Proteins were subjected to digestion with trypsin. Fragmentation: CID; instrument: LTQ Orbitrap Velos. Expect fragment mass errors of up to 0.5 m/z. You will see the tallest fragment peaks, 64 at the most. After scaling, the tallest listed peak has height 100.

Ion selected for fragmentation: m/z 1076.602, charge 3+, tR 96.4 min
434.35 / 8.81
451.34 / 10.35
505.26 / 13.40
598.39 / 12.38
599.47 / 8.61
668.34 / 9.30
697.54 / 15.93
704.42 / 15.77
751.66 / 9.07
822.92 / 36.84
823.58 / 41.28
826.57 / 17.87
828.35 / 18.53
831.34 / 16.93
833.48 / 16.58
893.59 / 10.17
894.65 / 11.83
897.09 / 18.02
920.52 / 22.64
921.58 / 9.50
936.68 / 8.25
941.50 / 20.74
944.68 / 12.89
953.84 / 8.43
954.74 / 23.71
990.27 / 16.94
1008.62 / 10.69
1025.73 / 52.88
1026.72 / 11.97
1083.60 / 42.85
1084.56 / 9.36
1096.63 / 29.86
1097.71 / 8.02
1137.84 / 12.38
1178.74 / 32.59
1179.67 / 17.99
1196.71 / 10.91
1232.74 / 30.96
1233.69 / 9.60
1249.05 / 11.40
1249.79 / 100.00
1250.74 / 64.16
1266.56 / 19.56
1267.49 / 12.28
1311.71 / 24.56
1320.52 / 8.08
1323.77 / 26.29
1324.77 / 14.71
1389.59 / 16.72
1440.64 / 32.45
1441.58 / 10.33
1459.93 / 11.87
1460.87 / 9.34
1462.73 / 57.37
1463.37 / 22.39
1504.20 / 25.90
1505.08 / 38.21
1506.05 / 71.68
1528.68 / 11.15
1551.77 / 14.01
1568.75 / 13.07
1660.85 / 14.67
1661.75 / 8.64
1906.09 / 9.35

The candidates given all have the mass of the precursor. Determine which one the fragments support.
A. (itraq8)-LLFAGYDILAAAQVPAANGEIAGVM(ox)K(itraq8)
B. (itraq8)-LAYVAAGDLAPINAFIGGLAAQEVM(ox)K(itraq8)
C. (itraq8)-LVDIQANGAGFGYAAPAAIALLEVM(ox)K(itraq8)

(B)

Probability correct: 99%
Assignments:
- 434.35: y1-NH3
- 451.34: y1
- 598.39: y2
- 697.54: y3
- 751.66: b4
- 822.92: b14^2
- 826.57: y4
- 828.35: y13^2
- 893.59: b6
- 936.68: y5-H2O
- 941.50: y15^2
- 954.74: y5
- 990.27: y16^2
- 1008.62: y6-NH3
- 1025.73: y6 or y17^2
- 1096.63: y7
- 1097.71: y7 iso1
- 1137.84: b21^2
- 1178.74: b9
- 1179.67: b9 iso1
- 1249.79: b10
- 1250.74: b10 iso1
- 1266.56: b23^2
- 1323.77: y10
- 1324.77: y10 iso1
- 1389.59: b25^2
- 1459.93: b12
- 1460.87: b12 iso1